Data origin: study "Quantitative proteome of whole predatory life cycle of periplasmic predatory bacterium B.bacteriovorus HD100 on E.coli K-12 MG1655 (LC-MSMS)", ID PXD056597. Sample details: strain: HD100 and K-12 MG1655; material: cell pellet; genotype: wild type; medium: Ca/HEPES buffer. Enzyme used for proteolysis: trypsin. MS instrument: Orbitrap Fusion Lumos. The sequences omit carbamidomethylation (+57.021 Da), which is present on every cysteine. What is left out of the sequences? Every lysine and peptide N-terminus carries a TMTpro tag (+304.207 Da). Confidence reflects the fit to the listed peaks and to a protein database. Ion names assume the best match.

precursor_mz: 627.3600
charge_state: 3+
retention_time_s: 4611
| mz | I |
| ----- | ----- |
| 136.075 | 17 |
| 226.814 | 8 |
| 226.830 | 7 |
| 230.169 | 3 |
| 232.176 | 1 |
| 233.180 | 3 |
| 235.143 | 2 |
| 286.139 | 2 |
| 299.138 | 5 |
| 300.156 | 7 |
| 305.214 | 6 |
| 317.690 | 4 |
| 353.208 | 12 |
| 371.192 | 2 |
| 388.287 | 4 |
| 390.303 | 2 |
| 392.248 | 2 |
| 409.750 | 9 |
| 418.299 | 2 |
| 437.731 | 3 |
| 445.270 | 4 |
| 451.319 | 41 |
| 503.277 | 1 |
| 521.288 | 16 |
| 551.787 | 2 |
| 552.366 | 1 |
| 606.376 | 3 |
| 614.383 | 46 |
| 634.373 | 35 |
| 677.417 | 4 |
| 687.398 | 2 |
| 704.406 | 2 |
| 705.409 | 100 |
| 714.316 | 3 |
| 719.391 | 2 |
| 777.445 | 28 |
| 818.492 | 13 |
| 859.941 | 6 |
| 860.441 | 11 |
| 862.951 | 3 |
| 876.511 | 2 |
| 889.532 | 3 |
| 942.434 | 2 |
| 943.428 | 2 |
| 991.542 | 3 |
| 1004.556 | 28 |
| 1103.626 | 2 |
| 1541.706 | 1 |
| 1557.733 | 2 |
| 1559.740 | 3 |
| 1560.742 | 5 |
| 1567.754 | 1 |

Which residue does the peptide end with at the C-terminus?
K, lysine.

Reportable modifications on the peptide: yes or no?
Nope.

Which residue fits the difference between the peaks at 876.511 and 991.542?
The gap is 115.031, which matches aspartate (D), residue mass 115.027.

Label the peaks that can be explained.
y1 +K	451.319
y2 +Y	614.383
y3 +Y	777.445
y4 +V	876.511
y5 +D	991.542
b1 +S	392.248
b2 +E	521.288
b3 +L	634.373
b4 +A	705.409
b5 +I	818.492
b6 +A	889.532
b7 +D	1004.556
b8 +V	1103.626
b2-H2O	503.277
b4-H2O	687.398
a3	606.376
a4	677.417
int ADV	286.139
int IAD	300.156
int AIAD	371.192
Y immonium	136.075
tag ion	305.214

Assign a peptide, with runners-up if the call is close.
SELAIADVYYK
Confidence in the match: 99%
Alternatives: nothing close

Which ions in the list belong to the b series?
b1, b2, b3, b4, b5, b6, b7 and b8.

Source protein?
Competence protein ComL (comL, Q6MRG1), residues 69 to 79.

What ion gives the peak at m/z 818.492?
The peak at m/z 818.492 is assigned to b5, which represents the first 5 residues (SELAI), charge 1+.

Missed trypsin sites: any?
Zero.